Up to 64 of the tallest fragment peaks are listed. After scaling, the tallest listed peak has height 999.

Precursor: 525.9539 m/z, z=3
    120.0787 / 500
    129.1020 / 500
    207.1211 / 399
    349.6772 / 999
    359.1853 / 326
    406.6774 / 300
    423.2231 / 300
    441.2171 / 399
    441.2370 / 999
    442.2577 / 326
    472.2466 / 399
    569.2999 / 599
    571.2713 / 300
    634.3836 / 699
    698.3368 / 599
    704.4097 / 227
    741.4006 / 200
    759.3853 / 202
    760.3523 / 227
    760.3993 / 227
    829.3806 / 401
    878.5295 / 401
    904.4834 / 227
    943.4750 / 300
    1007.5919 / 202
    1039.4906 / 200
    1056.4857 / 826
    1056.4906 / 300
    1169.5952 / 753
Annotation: 634.38 (y5) | 878.53 (y7 +ML) | 441.24 (b3 +RFH) | 569.30 (b4 +Q) | 698.34 (b5 +E) | 349.68 (b5(2+)) | 829.38 (b6 +M) | 1056.49 (b8 +LN) | 1169.60 (b9 +L) | 129.10 (y1-H2O) | 423.22 (b3-H2O) | 406.68 (b6-NH3(2+)) | 1039.49 (b8-NH3) | 120.08 (immonium F)
Suggested sequence: RFHQEMLNLFLK
Confidence: 0.99
Mods: none; Elemental formula: C73H114N20O17S; Precursor error: +0.5 ppm; Intensity explained: 61%; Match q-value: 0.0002; Protein match: Type II NADH:quinone oxidoreductase (ndh, P00393); Protein's organism: Escherichia coli; Neutral mass: 1574.840 Da

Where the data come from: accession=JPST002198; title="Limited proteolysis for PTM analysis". Digested with trypsin. Spectra were acquired on TripleTOF 5600.